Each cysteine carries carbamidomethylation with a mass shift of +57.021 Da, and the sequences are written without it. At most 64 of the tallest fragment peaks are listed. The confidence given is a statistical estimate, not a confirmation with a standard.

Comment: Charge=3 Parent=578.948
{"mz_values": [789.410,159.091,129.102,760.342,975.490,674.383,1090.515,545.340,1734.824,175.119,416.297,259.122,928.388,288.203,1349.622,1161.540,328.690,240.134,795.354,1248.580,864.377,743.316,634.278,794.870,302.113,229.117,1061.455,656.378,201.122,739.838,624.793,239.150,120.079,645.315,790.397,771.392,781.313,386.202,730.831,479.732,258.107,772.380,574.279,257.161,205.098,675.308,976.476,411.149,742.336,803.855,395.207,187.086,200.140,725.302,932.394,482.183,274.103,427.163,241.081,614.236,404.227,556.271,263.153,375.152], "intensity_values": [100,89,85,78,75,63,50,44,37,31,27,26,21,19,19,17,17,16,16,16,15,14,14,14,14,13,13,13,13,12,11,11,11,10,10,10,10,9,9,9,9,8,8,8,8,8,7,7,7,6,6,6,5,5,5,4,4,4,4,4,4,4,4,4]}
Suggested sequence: KQETSADWDEEKLR (prob. 99%)
Formula: C73H115N21O28
Matched intensity: 78%
Cleavages seen: 13 of 13
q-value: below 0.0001
Precursor neutral mass: 1733.822 Da
Residues whose order the peaks leave open: none
Identified fragments: 120.079 (b2-H2O++) | 159.091 (imm W) | 175.119 (y1+) | 200.140 (y3-NH3++) | 239.150 (b2-H2O+) | 240.134 (b2-NH3+) | 257.161 (b2+) | 258.107 (int QE) | 274.103 (int SAD) | 288.203 (y2+) | 302.113 (int DW) | 328.690 (y5-H2O++) | 375.152 (int TSAD) | 386.202 (b3+) | 395.207 (y6++) | 416.297 (y3+) | 479.732 (y7-NH3++) | 545.340 (y4+) | 556.271 (b5-H2O+) | 574.279 (b5+) | 624.793 (y10++) | 645.315 (b6+) | 656.378 (y5-H2O+) | 674.383 (y5+) | 675.308 (y11++) | 730.831 (y12-H2O++) | 739.838 (y12++) | 742.336 (b7-H2O+) | 743.316 (b7-NH3+) | 760.342 (b7+) | 771.392 (y6-H2O+) | 772.380 (y6-NH3+) | 789.410 (y6+) | 794.870 (y13-H2O++) | 795.354 (y13-NH3++) | 803.855 (y13++) | 975.490 (y7+) | 1061.455 (b9+) | 1090.515 (y8+) | 1161.540 (y9+) | 1248.580 (y10+) | 1349.622 (y11+) | 1734.824 (precursor+)

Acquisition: The sample was prepared from Sordaria macrospora. The sample: strain: R19027 (wild type); genotype: wild type; genome: PRJNA391581; material: mycelium; time: 7 days; medium: BMM liquid medium; method: trypsin digestion, pH 8. The proteins underwent trypsin digestion.